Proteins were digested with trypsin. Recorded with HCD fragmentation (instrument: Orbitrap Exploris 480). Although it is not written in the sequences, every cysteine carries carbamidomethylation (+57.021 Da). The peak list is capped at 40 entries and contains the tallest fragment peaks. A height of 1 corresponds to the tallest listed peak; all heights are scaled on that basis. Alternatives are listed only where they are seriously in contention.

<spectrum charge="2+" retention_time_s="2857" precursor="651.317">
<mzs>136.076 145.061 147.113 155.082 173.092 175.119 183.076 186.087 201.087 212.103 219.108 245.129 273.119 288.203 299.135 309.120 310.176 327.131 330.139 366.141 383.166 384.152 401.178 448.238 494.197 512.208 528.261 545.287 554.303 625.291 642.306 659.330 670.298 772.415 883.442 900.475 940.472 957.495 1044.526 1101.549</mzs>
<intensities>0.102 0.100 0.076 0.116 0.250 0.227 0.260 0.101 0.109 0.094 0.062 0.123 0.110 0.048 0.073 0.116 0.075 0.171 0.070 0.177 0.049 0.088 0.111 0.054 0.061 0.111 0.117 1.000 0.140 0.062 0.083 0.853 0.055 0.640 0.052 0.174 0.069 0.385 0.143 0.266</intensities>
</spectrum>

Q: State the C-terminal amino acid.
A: That is arginine (R).

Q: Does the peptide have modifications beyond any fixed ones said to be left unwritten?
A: No, there is none to report.

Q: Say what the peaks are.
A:
175.119 y1
288.203 y2
448.238 y3
545.287 y4
659.330 y5
772.415 y6
900.475 y7
957.495 y8
1044.526 y9
1101.549 y10
201.087 b2
528.261 y4-NH3
883.442 y7-NH3
940.472 y8-NH3
183.076 b2-H2O
327.131 b4-H2O
384.152 b5-H2O
512.208 b6-H2O
625.291 b7-H2O
173.092 a2
642.306 precursor-H2O 2+
145.061 int(GS)
186.087 int(GQ)
212.103 int(NP)
273.119 int(SGQ)
330.139 int(GSGQ)

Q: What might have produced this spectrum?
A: EAGSGQINPCIR (prob. 0.99)

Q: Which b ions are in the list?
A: b2.

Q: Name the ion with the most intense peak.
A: The peak at m/z 545.287 is the ion y4, which here means the last 4 residues (PCIR), charge 1+.